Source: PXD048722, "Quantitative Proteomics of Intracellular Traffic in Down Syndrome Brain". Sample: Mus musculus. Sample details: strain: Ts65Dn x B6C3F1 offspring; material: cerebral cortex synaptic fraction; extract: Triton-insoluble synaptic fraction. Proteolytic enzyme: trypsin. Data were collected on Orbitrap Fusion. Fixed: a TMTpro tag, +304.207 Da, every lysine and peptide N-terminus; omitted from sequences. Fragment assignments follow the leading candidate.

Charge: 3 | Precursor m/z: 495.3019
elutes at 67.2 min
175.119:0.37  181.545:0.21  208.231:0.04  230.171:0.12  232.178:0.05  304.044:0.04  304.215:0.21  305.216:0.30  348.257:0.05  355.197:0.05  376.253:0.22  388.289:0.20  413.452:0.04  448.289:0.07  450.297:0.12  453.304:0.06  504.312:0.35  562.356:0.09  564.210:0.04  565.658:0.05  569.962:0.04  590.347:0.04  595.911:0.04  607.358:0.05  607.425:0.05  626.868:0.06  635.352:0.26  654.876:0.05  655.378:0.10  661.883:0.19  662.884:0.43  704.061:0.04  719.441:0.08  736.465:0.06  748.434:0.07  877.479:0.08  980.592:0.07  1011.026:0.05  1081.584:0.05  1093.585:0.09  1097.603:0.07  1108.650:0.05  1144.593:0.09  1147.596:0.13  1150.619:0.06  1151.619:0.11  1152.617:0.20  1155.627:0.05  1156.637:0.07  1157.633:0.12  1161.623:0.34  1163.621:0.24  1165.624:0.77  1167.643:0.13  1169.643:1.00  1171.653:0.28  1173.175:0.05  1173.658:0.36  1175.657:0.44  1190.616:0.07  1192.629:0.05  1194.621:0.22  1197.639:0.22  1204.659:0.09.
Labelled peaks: 175.12 y1+, 607.43 y2+, 304.22 y2++, 736.47 y3+, 980.59 y5+, 1108.65 y6+, 376.25 b1+, 504.31 b2+, 635.35 b3+, 748.43 b4+, 877.48 b5+, 719.44 y3-NH3+, 348.26 a1+, 607.36 a3+, 305.22 cleaved tag
Likeliest peptide: AQMIEKR
Estimated confidence: confident
Runners-up: none in contention
Mods: only the fixed ones | Formula: C52[13C]14H116N14[15N]4O17S | Intensity explained: 23% | Backbone bonds with an ion: 6 of 6 | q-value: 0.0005 | Protein: Spectrin alpha chain, non-erythrocytic 1 (Sptan1, P16546) | Location: 1538-1544 | Observed mass: 1482.884 Da | Order taken from the database: none